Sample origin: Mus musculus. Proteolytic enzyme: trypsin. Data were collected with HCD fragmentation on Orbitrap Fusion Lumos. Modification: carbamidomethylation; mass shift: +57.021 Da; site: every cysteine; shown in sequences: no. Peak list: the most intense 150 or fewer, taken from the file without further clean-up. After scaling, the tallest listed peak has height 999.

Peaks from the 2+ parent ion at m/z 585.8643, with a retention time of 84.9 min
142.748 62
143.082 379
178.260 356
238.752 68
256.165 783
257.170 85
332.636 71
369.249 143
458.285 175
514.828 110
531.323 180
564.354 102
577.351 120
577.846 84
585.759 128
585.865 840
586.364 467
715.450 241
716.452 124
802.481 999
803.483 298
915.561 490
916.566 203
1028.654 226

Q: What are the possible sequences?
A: [+43.0058]-VLLSALDRLK, 85%

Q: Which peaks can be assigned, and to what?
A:
m/z 143.082: b(1)
m/z 256.165: b(2)
m/z 257.170: b(2) 13C
m/z 369.249: b(3)
m/z 458.285: y(8)++
m/z 514.828: y(9)++
m/z 531.323: y(4)
m/z 577.351: precursor-NH3++
m/z 585.865: precursor++
m/z 586.364: precursor++ 13C
m/z 715.450: y(6)
m/z 716.452: y(6) 13C
m/z 802.481: y(7)
m/z 803.483: y(7) 13C
m/z 915.561: y(8)
m/z 916.566: y(8) 13C
m/z 1028.654: y(9)

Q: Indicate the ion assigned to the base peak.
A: Assignment for m/z 802.481: y(7), i.e. the last 7 residues (SALDRLK), charge 1+.

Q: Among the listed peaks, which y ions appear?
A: y4, y6, y7, y8 and y9.